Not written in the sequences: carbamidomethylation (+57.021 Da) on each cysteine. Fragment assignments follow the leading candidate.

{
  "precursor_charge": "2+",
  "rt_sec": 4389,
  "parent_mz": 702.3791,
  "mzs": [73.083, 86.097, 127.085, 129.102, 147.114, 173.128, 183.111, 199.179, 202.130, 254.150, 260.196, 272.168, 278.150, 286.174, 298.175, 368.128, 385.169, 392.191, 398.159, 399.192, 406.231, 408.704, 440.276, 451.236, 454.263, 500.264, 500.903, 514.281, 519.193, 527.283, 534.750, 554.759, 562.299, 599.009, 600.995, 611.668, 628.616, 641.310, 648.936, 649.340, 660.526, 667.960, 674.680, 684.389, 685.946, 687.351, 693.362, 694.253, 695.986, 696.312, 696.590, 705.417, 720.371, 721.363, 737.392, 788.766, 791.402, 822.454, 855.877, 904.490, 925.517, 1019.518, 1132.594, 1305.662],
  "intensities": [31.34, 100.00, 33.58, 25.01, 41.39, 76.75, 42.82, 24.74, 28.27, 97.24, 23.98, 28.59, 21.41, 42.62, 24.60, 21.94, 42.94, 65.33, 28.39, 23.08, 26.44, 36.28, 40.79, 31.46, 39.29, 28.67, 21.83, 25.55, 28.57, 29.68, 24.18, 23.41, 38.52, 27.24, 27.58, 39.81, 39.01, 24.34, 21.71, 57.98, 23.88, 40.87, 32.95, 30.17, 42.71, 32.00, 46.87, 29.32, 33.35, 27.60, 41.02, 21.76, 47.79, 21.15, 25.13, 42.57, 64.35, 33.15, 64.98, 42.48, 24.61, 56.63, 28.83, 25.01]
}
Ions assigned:
147.114  y1
278.150  y2
392.191  y3
562.299  y5
649.340  y6
720.371  y7
791.402  y8
904.490  y9
1019.518  y10
1132.594  y11
500.264  b5
684.389  b7
129.102  y1-H2O
183.111  b2-H2O
254.150  b3-H2O
173.128  a2
693.362  prec-H2O++
286.174  internal TAL
86.097  imm. L/I
Best hit: VTALDLAASGINMK
Confidence: confident, 99%
Next best: none
PTMs: none; Molecular formula: C60H106N16O20S; Error: -3.8 ppm; Protein match: (S)-hydroxynitrile lyase (L484_020273, W9QGW4); Stretches of unproven order: V1-A3, G10-I11

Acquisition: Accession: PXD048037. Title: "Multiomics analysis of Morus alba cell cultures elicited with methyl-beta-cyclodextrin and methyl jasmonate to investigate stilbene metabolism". The sample analysed here came from Morus alba. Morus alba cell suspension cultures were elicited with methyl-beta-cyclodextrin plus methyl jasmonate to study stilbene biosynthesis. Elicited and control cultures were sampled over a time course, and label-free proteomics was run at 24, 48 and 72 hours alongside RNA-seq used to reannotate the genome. Experimental condition: material: suspension culture cells; extract: total protein, phenol extraction, tryptic digest. Enzymatic digestion was performed using trypsin. Note that the data were acquired on 6550 iFunnel Q-TOF LC/MS with CID fragmentation.